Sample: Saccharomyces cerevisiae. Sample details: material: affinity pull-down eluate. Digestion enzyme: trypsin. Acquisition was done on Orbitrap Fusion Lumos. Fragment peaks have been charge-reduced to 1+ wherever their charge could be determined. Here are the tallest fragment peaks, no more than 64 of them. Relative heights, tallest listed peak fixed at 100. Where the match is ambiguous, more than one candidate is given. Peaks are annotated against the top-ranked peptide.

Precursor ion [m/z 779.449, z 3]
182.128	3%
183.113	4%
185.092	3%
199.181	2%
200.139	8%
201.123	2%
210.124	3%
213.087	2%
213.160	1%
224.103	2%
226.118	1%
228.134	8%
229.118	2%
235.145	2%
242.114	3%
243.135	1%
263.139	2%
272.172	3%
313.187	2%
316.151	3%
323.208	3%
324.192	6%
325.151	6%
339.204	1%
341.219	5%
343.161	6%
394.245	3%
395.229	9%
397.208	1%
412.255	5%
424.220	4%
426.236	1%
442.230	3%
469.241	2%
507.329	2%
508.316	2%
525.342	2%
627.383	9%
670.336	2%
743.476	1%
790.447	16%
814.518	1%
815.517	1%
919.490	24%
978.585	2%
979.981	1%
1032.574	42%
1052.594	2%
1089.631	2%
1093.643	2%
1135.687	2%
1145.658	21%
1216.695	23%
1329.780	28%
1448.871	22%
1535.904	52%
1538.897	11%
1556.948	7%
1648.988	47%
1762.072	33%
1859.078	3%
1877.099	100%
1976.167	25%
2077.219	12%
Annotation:
- y2, 272.17
- y14, 1448.87
- y15, 1535.90
- y16, 1648.99
- y17, 1762.07
- y18, 1877.10
- y19, 1976.17
- y20, 2077.22
- y21 2+, 1089.63
- y10-NH3, 1093.64
- y18-H2O, 1859.08
- b3-H2O, 242.11
- b4-H2O, 343.16
- b5-H2O, 442.23
- b7-H2O, 670.34
- TV-H2O internal, 183.11
- SP internal, 185.09
- NL-CO internal, 200.14
- TV internal, 201.12
- PAG internal, 226.12
- NL internal, 228.13
- DL internal, 229.12
- TVD internal, 316.15
- PAGI internal, 339.20
Best match: GTTTVDLISPAGIISNLGVVRPR, fairly confident, 90%
Modified residues: none
Formula: C102H178N30O32
Calculated mass: 2335.3223 Da
Matched intensity: 57%
Bond coverage: 9 of 22
Order not fixed by the main ion series: G1-T2, P10-R21, P22-R23